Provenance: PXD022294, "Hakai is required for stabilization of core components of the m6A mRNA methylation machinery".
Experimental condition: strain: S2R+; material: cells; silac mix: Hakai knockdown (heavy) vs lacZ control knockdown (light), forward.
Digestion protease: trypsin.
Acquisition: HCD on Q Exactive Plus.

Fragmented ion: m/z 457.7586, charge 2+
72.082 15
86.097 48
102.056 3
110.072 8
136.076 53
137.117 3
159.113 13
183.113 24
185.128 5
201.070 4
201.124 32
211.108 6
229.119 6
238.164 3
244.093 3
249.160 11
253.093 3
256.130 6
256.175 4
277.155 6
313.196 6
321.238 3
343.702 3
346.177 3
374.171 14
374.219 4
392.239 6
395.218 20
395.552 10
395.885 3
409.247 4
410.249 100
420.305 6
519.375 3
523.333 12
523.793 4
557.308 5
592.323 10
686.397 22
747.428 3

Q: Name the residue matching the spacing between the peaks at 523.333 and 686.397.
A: The peaks are 163.064 apart, matching tyrosine (Y) with residue mass 163.063.

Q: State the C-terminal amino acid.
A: Residue: lysine (K).

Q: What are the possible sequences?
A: EVYLPGTK[Label:13C(6)15N(2)], 0.99

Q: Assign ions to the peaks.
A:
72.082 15 imm(V)
86.097 48 imm(L/I)
102.056 3 a1
110.072 8 ?
136.076 53 imm(Y)
137.117 3 y1-H2O
159.113 13 ?
183.113 24 ?
185.128 5 ?
201.070 4 ?
201.124 32 a2
211.108 6 b2-H2O
229.119 6 b2
238.164 3 y2-H2O
244.093 3 ?
249.160 11 int. YL-CO
253.093 3 ?
256.130 6 int. PGT
256.175 4 y2
277.155 6 int. YL
313.196 6 y3
321.238 3 ?
343.702 3 y6²⁺
346.177 3 ?
374.171 14 b3-H2O
374.219 4 ?
392.239 6 y4-H2O
395.218 20 ?
395.552 10 ?
395.885 3 ?
409.247 4 ?
410.249 100 y4
420.305 6 ?
519.375 3 ?
523.333 12 y5
523.793 4 ?
557.308 5 ?
592.323 10 ?
686.397 22 y6
747.428 3 ?

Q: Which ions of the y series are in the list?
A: y2, y3, y4, y5 and y6.